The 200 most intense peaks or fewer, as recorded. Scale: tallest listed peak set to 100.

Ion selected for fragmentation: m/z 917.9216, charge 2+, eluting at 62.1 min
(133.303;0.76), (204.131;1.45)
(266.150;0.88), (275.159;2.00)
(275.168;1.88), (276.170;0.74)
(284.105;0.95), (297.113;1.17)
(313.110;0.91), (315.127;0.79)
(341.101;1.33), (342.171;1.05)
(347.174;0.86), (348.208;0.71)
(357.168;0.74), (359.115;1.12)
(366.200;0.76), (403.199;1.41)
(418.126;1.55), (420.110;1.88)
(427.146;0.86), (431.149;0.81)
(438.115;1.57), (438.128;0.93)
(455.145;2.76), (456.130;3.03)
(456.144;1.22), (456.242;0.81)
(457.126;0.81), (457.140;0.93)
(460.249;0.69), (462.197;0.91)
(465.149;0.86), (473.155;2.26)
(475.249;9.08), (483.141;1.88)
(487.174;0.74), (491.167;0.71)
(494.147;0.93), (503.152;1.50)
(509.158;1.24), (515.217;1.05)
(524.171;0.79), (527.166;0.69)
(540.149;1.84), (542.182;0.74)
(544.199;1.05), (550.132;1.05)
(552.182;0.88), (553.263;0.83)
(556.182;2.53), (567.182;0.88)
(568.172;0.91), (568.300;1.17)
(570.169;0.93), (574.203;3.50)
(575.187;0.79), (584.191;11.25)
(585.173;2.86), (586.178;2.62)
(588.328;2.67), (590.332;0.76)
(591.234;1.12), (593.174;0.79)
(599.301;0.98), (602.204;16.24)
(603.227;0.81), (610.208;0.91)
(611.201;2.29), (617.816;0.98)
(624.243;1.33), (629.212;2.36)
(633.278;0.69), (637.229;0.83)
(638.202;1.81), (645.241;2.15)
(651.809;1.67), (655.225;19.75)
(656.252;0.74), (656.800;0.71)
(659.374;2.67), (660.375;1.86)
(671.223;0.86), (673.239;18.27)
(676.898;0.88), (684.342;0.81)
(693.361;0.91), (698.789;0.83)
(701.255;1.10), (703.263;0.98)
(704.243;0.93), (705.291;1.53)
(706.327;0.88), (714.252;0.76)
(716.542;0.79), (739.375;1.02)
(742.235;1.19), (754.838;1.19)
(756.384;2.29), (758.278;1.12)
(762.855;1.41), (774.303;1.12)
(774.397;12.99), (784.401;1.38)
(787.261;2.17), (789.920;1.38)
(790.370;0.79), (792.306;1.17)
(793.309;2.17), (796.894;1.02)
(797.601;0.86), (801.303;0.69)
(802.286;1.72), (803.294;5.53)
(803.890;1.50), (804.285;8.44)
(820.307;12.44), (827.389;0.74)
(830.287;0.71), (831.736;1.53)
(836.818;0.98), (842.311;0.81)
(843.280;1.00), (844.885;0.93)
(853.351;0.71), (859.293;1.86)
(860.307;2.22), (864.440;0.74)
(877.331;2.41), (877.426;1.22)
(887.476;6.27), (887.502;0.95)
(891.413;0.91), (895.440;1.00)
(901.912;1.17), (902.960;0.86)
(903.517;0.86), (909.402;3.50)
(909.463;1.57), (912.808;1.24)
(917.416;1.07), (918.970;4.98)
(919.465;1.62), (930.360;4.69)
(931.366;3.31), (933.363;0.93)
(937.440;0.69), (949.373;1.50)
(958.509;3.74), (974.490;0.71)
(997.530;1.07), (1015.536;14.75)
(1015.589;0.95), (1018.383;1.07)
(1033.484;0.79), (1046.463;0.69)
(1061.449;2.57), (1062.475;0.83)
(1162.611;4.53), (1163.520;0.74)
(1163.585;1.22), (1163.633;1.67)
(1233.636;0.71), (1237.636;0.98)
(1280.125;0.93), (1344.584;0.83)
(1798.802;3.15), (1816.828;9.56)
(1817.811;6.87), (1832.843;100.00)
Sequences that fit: {"ENDNEAFGAIDAIEAAGK": "secure, 99%"}
Calculated mass: 1833.8381 Da | Mass error: -5.1 ppm | Explained intensity: 41% | Residues whose order the peaks leave open: E1-D3, E14-A15, G17-K18
What each peak is:
y2: 204.131
y3: 275.168
y3 iso1: 276.170
internal NEA: 315.127
b3-H2O: 341.101
b3: 359.115
b4-H2O: 455.145
b4-NH3: 456.130
internal NEAF: 462.197
b4: 473.155
y5: 475.249
b5-H2O: 584.191
b5-NH3: 585.173
y6: 588.328
b5: 602.204
a6: 645.241
b6-H2O: 655.225
y7: 659.374
y7 iso1: 660.375
b6: 673.239
y8-H2O: 756.384
y8: 774.397
b7-H2O: 802.286
b7-NH3: 803.294
b7: 820.307
y17-NH3^2: 844.885
b8-NH3: 860.307
b8: 877.331
y9: 887.476
parent-NH3^2: 909.402
b9-H2O: 930.360
b9-H2O iso1: 931.366
y10: 958.509
y11-H2O: 997.530
y11: 1015.536
b10: 1061.449
y12: 1162.611
y13: 1233.636

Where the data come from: Digestion of the proteins employed trypsin.